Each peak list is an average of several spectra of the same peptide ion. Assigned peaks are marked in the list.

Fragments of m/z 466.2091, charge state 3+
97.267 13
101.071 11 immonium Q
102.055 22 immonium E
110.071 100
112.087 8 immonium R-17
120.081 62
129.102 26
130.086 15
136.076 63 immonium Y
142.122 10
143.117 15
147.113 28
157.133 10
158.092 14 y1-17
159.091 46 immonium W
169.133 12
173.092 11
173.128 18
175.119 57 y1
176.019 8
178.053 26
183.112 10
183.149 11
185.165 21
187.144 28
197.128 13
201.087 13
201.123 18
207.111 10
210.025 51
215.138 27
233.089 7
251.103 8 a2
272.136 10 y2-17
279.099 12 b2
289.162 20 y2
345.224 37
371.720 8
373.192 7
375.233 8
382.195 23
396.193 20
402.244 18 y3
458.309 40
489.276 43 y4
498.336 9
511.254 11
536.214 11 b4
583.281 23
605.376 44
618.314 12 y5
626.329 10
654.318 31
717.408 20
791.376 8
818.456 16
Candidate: YDWADQESLNR
How sure: 0.99
Modified residues: none; Molecular formula: C60H85N17O22; Share of listed intensity explained: 29%; Protein: Ferrichrome outer membrane transporter/phage receptor (fhuA, P06971); Location: 486-496; Taxon: Escherichia coli

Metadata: Species of origin: Escherichia coli. Fragmentation was carried out by HCD.